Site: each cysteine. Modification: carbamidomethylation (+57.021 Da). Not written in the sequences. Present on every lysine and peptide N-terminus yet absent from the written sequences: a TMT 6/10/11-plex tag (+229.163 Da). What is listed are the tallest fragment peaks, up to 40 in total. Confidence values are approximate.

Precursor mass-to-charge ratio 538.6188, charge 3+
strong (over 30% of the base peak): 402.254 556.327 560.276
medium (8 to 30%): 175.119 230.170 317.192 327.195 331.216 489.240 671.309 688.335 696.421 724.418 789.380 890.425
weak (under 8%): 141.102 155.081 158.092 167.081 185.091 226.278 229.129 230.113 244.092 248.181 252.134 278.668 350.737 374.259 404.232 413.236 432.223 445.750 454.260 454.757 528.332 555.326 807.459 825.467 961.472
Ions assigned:
175.119	y_1
317.192	y_3
432.223	y_4
489.240	y_5
560.276	y_6
688.335	y_7
789.380	y_8
890.425	y_9
961.472	y_10
331.216	b_1
402.254	b_2
556.327	b_4
724.418	b_6
825.467	b_7
158.092	y_1-NH3
229.129	y_2-NH3
671.309	y_7-NH3
807.459	b_7-H2O
374.259	a_2
528.332	a_4
696.421	a_6
155.081	int. PG
230.113	int. TQ
244.092	int. AGD
252.134	int. PGP
230.170	tag ion
Proposed peptide: TAPGPATTQAGDAAR
Confidence: high
Lower-ranked matches: n/a
Theoretical neutral mass: 1612.8372 Da | Precursor error: -1.6 ppm | Share of listed intensity explained: 86% | Cleavages seen: 12 of 14 | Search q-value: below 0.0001 | Taxon: Homo sapiens | Order not fixed by the main ion series: P3-G4

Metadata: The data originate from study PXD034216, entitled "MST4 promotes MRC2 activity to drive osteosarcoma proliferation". Material from Homo sapiens was analysed. Experimental condition: strain: SaOS-2; material: osteosarcoma cells; tmt mix: MST4 overexpression and empty vector control, three replicates each. The proteins had been digested by trypsin. Mass spectrometer Orbitrap Fusion, fragmentation HCD.